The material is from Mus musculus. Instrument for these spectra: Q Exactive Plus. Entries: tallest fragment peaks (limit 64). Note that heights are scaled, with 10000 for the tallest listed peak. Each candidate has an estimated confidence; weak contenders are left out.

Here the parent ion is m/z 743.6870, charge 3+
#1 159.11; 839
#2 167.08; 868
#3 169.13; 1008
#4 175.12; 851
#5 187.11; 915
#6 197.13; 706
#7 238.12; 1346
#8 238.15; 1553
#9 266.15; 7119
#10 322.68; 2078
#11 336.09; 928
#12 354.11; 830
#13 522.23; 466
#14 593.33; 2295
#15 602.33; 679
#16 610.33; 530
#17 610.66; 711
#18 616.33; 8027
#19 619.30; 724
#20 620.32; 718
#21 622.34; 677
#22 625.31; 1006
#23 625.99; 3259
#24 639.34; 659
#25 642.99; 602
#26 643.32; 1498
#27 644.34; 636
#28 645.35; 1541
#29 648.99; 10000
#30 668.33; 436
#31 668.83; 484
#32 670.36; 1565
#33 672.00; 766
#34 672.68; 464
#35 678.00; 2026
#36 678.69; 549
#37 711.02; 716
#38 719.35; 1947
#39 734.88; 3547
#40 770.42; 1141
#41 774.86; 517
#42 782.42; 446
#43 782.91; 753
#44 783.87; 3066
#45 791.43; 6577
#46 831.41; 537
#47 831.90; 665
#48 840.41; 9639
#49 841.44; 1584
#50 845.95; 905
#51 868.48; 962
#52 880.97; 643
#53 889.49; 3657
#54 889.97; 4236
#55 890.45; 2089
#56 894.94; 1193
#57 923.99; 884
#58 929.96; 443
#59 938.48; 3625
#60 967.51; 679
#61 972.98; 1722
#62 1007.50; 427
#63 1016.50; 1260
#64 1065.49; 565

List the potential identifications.
VSS(+79.97)PVLETVQQRT(+79.97)PSRER
Confidence: 95%

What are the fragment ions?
[(159.11, "a2"), (169.13, "int PV-CO"), (175.12, "y1"), (187.11, "b2"), (197.13, "int PV"), (322.68, "y5(2+)"), (336.09, "b3-H2O"), (354.11, "b3"), (619.30, "y9(2+)"), (625.99, "y15(3+)"), (644.34, "y5"), (668.83, "y10(2+)"), (670.36, "y11-H3PO4(2+)"), (711.02, "precursor-H3PO4(3+)"), (719.35, "y11(2+)"), (734.88, "y12-H3PO4(2+)"), (774.86, "y12-H2O(2+)"), (783.87, "y12(2+)"), (791.43, "y13-H3PO4(2+)"), (831.41, "y13-H2O(2+)"), (831.90, "y13-NH3(2+)"), (840.41, "y13(2+)"), (889.49, "y15-H3PO4(2+)"), (889.97, "y15-H3PO4(2+) iso1"), (929.96, "y15-NH3(2+)"), (938.48, "y15(2+)"), (972.98, "y16-H3PO4(2+)"), (1016.50, "y17-H3PO4(2+)"), (1065.49, "y17(2+)")]